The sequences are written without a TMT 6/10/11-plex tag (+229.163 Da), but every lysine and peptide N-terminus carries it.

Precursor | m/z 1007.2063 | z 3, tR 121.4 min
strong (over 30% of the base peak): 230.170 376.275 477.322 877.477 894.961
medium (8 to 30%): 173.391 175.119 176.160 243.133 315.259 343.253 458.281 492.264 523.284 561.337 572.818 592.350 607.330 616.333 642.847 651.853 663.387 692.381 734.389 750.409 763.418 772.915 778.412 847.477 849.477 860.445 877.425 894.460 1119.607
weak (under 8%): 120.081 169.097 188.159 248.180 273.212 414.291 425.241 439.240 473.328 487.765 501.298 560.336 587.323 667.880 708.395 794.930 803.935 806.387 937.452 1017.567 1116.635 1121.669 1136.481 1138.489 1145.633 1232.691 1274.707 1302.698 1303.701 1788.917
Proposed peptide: RDNYVPAVSALEQDIIEVDADTK (prob. 90%); or RDNYVPAVSALEQDIIVEDADTK (prob. 10%)
PTMs: only the fixed ones; Elemental formula: C126[13C]8H217N31[15N]2O45; Precursor mass error: +1.8 ppm; Explained intensity: 59%; From protein: Small ribosomal subunit protein eS17 (RpS17, P17704); Protein positions: 81-103; Precursor neutral mass: 3018.597 Da
Ion assignments for the leading candidate:
- 376.275: y1
- 477.322: y2
- 592.350: y3
- 663.387: y4
- 1119.607: y8
- 1232.691: y9
- 501.298: b2
- 877.477: b5
- 439.240: b5 2+
- 487.765: b6 2+
- 523.284: b7 2+
- 572.818: b8 2+
- 616.333: b9 2+
- 1302.698: b10
- 651.853: b10 2+
- 708.395: b11 2+
- 772.915: b12 2+
- 894.460: b14 2+
- 860.445: b5-NH3
- 607.330: b9-H2O 2+
- 642.847: b10-H2O 2+
- 849.477: a5
- 1274.707: a10
- 169.097: internal-PA
- 243.133: internal-LE
- 230.170: tag ion
- 1303.701: b10 iso1

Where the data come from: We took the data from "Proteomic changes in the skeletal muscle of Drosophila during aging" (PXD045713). Biological source: Drosophila melanogaster. The sample: run type: fraction series; strain: w1118; material: thorax (skeletal muscle), male; mixed conditions: age 1 week and 8 weeks; fraction: 6. Digestion enzyme: trypsin. Instrument: Orbitrap Fusion; fragmentation: HCD.